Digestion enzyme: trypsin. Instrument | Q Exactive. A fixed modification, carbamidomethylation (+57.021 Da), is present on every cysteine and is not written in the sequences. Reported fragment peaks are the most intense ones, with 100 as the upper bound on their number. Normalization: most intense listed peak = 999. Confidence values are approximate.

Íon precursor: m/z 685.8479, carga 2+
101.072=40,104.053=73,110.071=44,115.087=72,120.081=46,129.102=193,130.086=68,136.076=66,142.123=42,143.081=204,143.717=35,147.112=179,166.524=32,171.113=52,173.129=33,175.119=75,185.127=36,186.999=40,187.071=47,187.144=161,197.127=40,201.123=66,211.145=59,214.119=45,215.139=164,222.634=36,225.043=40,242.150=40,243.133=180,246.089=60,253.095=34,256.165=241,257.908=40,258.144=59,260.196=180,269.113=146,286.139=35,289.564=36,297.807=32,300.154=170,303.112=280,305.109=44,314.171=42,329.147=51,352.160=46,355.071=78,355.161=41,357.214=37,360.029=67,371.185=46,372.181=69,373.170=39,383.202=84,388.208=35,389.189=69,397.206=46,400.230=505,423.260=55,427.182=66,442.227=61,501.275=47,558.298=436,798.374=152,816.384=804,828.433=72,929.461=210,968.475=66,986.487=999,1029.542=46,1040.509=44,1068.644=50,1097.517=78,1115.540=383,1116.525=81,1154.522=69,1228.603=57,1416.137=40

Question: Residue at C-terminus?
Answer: R, that is, arginine.

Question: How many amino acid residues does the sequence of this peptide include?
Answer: A total of 14 residues.

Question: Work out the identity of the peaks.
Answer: 115.09 = a2 | 143.08 = b2 | 171.11 = internal GL | 175.12 = y1 | 185.13 = internal AL | 187.07 = internal EG | 215.14 = internal LE-CO | 243.13 = internal LE | 256.17 = b3 | 300.15 = internal LEG | 314.17 = internal ALE | 383.20 = y4-NH3 | 400.23 = y4 | 442.23 = b5 | 501.28 = y5 | 558.30 = y6 | 798.37 = y8-H2O | 816.38 = y8 | 929.46 = y9 | 968.48 = y10-H2O | 986.49 = y10 | 1097.52 = y11-H2O | 1115.54 = y11 | 1228.60 = y12

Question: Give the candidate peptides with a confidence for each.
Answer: AALEGLEEGTPAGR 99%

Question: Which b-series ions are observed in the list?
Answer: b2, b3 and b5.

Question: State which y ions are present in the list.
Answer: y1, y4, y5, y6, y8, y9, y10, y11 and y12.

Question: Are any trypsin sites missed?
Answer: None were missed.

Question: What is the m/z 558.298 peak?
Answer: m/z 558.298: y6, the last 6 residues (GTPAGR), charge 1+.